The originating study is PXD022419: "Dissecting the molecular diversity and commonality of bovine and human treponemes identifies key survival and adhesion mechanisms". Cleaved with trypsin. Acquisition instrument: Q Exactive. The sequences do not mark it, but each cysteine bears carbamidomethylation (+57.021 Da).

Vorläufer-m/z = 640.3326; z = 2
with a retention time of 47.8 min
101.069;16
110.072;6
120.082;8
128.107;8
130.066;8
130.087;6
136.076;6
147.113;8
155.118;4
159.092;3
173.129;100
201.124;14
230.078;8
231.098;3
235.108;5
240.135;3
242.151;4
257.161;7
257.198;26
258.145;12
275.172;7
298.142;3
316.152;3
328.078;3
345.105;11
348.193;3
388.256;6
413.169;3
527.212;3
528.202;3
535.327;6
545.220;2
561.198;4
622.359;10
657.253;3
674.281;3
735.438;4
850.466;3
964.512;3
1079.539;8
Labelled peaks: [(147.11, "y1"), (275.17, "y2"), (388.26, "y3"), (535.33, "y4"), (622.36, "y5"), (735.44, "y6"), (850.47, "y7"), (964.51, "y8"), (1079.54, "y9"), (201.12, "b2"), (316.15, "b3"), (545.22, "b5"), (130.09, "y1-NH3"), (257.16, "y2-H2O"), (258.15, "y2-NH3"), (298.14, "b3-H2O"), (413.17, "b4-NH3"), (527.21, "b5-H2O"), (173.13, "a2"), (230.08, "int. DN"), (235.11, "int. SF"), (242.15, "int. IQ"), (345.11, "int. DND"), (348.19, "int. LSF"), (120.08, "Imm-F")]
Candidates, best first:
1. TVDNDLSFIQK (very high)
Modifications: none | Molecular formula: C56H90N14O20 | Error: +4.0 ppm | Intensity explained: 72% | Backbone bonds with an ion: 9 of 10 | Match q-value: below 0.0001 | Stretches of unproven order: T1-V2